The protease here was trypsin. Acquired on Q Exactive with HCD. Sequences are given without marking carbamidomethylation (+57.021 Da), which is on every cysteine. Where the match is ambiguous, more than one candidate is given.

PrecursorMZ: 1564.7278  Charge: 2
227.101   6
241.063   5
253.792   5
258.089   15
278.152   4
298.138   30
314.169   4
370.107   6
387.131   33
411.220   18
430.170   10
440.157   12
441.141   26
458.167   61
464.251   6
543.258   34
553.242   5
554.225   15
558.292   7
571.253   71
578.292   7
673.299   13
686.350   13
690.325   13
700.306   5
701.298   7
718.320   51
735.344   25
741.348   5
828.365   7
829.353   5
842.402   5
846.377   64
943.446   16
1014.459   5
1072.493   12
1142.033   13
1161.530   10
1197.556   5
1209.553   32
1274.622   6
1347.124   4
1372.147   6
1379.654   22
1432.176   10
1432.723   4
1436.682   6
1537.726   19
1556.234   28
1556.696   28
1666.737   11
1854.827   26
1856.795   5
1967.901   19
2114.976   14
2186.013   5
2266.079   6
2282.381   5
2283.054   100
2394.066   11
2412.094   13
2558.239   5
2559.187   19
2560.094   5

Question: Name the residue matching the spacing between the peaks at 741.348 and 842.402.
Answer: For a gap of 101.054, the match is threonine (T), with residue mass 101.048.

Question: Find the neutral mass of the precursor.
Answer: The value is 3127.441 Da, the product of (m/z − 1.00728) and 2.

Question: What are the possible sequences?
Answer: CPEALFQPAFLGMESAGIHETTYNSVMK, 0.99

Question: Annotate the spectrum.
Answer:
278.152	y2
464.251	y4
578.292	y5
741.348	y6
842.402	y7
1072.493	y9
1209.553	y10
1379.654	y12
1537.726	y14
1854.827	y17
1967.901	y18
2114.976	y19
2283.054	y21
1142.033	y21 2+
258.089	b2
387.131	b3
458.167	b4
571.253	b5
718.320	b6
846.377	b7
1014.459	b9
1161.530	b10
1274.622	b11
2186.013	b20
2394.066	y22-NH3
1197.556	y22-NH3 2+
440.157	b4-H2O
553.242	b5-H2O
700.306	b6-H2O
828.365	b7-H2O
829.353	b7-NH3
430.170	a4
543.258	a5
690.325	a6
227.101	internal-PE
298.138	internal-PEA
314.169	internal-EAL
411.220	internal-PEAL
558.292	internal-PEALF
686.350	internal-PEALFQ

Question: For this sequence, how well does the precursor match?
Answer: Using the theoretical m/z of 1564.7299, one obtains an error of -1.4 ppm.